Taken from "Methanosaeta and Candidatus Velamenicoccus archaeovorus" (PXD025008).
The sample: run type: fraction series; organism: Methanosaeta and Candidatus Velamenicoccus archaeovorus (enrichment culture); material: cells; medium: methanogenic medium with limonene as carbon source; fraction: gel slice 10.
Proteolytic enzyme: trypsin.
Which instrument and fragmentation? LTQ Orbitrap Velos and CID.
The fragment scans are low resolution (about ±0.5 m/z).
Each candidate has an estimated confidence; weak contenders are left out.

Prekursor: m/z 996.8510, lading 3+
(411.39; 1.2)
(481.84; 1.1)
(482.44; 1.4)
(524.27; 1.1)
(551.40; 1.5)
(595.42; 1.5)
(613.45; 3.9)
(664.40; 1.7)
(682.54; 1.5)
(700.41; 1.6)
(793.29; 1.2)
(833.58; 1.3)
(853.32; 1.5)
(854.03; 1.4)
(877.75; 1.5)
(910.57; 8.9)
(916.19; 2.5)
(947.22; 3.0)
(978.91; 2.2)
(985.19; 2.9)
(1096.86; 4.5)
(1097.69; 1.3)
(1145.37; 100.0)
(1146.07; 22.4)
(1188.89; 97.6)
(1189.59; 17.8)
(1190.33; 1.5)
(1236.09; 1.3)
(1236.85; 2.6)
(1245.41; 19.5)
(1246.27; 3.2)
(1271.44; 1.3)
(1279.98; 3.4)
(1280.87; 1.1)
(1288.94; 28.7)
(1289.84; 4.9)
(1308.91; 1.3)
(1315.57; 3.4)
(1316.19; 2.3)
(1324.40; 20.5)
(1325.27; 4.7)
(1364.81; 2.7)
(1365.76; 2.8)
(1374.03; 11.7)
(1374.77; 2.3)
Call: IEVASLSPWLAQTVADMLTEGFQEKPK
Posterior probability: 0.90
Elemental formula: C135H214N32O42S
Calculated mass: 2987.5314 Da
Mass error: -0.1 ppm
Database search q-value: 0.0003
Annotated peaks:
(411.39; 1.2) "?"
(481.84; 1.1) "?"
(482.44; 1.4) "?"
(524.27; 1.1) "?"
(551.40; 1.5) "?"
(595.42; 1.5) "?"
(613.45; 3.9) "b6+"
(664.40; 1.7) "?"
(682.54; 1.5) "?"
(700.41; 1.6) "?"
(793.29; 1.2) "?"
(833.58; 1.3) "?"
(853.32; 1.5) "?"
(854.03; 1.4) "?"
(877.75; 1.5) "?"
(910.57; 8.9) "y25-H2O+++ or y25-NH3+++"
(916.19; 2.5) "y25+++"
(947.22; 3.0) "y17++"
(978.91; 2.2) "?"
(985.19; 2.9) "?"
(1096.86; 4.5) "?"
(1097.69; 1.3) "?"
(1145.37; 100.0) "y20++"
(1146.07; 22.4) "?"
(1188.89; 97.6) "y21++"
(1189.59; 17.8) "?"
(1190.33; 1.5) "?"
(1236.09; 1.3) "?"
(1236.85; 2.6) "?"
(1245.41; 19.5) "y22++"
(1246.27; 3.2) "?"
(1271.44; 1.3) "?"
(1279.98; 3.4) "?"
(1280.87; 1.1) "?"
(1288.94; 28.7) "y23++"
(1289.84; 4.9) "?"
(1308.91; 1.3) "?"
(1315.57; 3.4) "?"
(1316.19; 2.3) "?"
(1324.40; 20.5) "y24++"
(1325.27; 4.7) "?"
(1364.81; 2.7) "?"
(1365.76; 2.8) "?"
(1374.03; 11.7) "y25++"
(1374.77; 2.3) "?"